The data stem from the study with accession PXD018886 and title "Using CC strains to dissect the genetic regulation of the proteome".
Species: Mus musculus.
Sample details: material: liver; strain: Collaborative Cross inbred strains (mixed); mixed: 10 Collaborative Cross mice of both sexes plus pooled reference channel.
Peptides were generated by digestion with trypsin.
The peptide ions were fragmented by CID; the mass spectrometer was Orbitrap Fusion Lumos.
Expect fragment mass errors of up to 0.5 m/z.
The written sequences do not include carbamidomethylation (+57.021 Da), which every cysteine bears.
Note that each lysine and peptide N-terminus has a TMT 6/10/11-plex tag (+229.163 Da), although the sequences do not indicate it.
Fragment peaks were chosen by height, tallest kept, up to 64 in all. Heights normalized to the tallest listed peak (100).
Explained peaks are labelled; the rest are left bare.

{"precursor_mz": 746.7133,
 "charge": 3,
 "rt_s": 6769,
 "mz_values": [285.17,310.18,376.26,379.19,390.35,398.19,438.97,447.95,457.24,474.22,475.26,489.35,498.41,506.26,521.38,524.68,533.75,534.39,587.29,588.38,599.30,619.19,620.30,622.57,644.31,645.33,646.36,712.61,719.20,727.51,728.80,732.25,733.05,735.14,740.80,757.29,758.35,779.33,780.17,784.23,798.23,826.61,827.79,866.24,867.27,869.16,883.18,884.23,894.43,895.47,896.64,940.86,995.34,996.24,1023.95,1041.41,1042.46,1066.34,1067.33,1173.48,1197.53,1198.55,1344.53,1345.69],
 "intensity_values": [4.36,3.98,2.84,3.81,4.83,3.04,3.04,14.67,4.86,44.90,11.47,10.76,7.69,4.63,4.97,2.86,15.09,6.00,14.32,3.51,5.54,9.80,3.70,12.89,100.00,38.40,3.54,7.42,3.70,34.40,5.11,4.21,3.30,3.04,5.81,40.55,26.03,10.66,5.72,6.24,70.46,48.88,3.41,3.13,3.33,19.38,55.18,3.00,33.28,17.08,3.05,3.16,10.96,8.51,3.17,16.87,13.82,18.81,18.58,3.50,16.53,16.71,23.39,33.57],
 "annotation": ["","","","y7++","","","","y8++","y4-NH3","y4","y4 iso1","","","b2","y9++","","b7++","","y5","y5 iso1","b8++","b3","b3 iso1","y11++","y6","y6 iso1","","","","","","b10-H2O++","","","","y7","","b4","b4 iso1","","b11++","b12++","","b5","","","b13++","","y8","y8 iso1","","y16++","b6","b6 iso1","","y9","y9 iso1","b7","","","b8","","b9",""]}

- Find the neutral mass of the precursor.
  M = (m/z − 1.00728) × 3 = 2237.118 Da.

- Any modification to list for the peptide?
  None to report.

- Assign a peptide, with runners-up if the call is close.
  EFLCSEAMFHLGIPTTR (0.99)

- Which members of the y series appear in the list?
  y4, y5, y6, y7, y8, y9, y11 and y16.

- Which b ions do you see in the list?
  b2, b3, b4, b5, b6, b7, b8, b9, b11, b12 and b13.

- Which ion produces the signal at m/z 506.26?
  Ion: b2. m/z: 506.26. Corresponds to the first 2 residues (EF), charge 1+.

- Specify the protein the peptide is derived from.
  Protein adenylyltransferase SelO, mitochondrial (Selenoo, Q9DBC0), residues 200 to 216.